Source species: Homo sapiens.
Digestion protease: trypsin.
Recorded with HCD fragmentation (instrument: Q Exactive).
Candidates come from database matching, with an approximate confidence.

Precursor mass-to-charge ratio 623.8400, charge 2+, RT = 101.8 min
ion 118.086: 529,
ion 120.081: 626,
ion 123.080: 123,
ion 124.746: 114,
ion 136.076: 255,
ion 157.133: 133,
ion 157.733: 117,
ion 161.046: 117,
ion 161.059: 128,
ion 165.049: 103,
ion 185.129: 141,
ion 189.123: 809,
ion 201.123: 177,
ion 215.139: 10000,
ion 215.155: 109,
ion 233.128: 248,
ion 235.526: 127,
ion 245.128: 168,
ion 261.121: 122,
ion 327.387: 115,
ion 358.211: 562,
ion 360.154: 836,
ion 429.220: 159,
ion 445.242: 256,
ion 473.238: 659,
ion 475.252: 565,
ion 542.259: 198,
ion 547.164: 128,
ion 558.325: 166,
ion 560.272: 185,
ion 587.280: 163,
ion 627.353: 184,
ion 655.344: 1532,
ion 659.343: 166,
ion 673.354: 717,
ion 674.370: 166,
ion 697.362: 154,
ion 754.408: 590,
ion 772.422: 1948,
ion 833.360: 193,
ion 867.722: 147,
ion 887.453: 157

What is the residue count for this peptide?
It contains 11 residues.

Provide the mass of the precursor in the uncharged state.
A neutral mass of 1245.665 Da follows from (m/z − 1.00728) × 2.

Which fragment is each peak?
118.086,y1 +V
215.139,y2 +P
475.252,y4 +PY
360.154,b3 +DPF
473.238,b4 +L
560.272,b5 +S
673.354,b6 +L
772.422,b7 +V
542.259,b5-H2O
655.344,b6-H2O
754.408,b7-H2O
445.242,a4
201.123,int. LS
233.128,int. PY-CO
245.128,int. PF
261.121,int. PY
358.211,int. PFL
558.325,int. PFLSL
120.081,immonium F
136.076,immonium Y

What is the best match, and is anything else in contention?
DPFLSLVPYPV
Assignment confidence: 99%

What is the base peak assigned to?
m/z 215.139: y2, the last 2 residues (PV), charge 1+.

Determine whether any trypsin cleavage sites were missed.
There are none.